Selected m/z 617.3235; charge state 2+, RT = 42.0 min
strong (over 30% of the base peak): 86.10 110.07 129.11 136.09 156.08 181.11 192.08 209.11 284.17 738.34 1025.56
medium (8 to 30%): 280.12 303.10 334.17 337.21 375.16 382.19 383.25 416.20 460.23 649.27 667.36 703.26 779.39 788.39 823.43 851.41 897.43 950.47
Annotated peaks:
284.17: y_2 +HK
383.25: y_3 +V
1025.56: y_10
209.11: b_2 +AH
738.34: b_8
851.41: b_9 +I
950.47: b_10 +V
181.11: a_2
823.43: a_9
416.20: int. IMGN
110.07: immonium H
Peptide matches:
1. AHGGIMGNIVHK [good]
PTMs: none
Measured neutral mass: 1232.632 Da
Order not shown by the fragments: A1-H2, G3-N8, H11-K12

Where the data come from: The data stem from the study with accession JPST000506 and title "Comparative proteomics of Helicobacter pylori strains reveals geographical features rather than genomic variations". Sample details: organism: Helicobacter pylori. Digestion protease: trypsin.